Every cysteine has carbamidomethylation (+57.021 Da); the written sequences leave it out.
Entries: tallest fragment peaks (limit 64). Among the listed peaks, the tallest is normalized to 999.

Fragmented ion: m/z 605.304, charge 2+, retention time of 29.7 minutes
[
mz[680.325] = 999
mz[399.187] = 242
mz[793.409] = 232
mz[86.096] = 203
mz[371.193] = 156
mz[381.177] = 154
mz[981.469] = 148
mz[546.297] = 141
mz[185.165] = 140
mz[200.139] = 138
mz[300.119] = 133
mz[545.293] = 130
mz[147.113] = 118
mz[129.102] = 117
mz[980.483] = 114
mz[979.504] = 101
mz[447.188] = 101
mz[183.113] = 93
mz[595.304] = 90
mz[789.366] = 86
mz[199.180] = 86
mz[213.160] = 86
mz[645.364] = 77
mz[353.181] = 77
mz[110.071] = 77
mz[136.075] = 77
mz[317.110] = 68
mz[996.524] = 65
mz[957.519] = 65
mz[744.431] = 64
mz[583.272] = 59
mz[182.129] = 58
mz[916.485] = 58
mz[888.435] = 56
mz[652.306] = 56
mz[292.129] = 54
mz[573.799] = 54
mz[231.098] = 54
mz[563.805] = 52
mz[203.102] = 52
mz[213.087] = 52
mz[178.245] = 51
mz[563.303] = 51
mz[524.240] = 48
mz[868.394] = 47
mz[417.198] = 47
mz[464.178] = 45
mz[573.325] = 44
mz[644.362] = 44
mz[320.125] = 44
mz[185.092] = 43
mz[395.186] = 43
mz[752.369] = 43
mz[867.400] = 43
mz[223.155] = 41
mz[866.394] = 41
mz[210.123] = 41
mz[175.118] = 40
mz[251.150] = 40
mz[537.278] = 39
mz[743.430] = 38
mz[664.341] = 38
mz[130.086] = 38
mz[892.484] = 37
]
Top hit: ETSVIPGYESK
Reliability: almost certain, 99%
PTMs: none; Calculated monoisotopic mass: 1208.5925 Da; Intensity explained: 48%; Backbone bonds with an ion: 6 of 10; Peptide ends: one end was not made by the enzyme
Peak annotations: {"y1": 147.113, "y5": 583.272, "y6": 680.325, "y7": 793.409, "y8": 892.484, "y9": 979.504, "b2": 231.098, "b4": 417.198, "y1-H2O": 129.102, "y1-NH3": 130.086, "b2-H2O": 213.087, "b3-H2O": 300.119, "b4-H2O": 399.187, "a2": 203.102, "int VI-CO": 185.165, "int VI": 213.160, "int PGYE": 447.188, "L/I immonium": 86.096, "Y immonium": 136.075}

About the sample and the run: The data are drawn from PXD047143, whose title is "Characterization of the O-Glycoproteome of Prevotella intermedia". This one is from Prevotella intermedia ATCC 25611 = DSM 20706. Sample details: strain: ATCC 25611. The digesting enzyme was trypsin. Mass spectrometer: Orbitrap Fusion Lumos.